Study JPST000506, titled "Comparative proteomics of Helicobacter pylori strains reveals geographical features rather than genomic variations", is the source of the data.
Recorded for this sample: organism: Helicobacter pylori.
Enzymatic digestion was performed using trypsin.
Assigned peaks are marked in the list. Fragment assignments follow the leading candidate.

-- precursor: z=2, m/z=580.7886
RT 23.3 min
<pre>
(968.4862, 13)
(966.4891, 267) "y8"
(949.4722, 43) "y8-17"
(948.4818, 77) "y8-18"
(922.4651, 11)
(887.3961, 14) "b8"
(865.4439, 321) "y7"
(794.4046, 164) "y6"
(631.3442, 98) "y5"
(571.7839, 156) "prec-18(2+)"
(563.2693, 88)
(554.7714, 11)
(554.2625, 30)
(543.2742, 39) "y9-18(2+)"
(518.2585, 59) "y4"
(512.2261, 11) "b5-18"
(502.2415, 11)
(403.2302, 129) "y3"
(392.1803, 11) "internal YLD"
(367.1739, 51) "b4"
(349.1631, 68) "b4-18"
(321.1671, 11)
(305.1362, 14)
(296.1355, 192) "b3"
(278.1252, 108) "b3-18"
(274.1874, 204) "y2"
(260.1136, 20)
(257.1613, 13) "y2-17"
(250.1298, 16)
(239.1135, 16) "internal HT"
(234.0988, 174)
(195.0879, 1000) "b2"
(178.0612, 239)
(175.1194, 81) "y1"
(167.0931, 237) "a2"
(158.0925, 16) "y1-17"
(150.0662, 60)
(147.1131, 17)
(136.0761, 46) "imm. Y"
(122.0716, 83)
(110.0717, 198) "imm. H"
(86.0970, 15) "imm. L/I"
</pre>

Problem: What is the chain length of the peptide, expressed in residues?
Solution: Residues: 10.

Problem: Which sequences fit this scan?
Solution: GHTAYLDEVR (99%)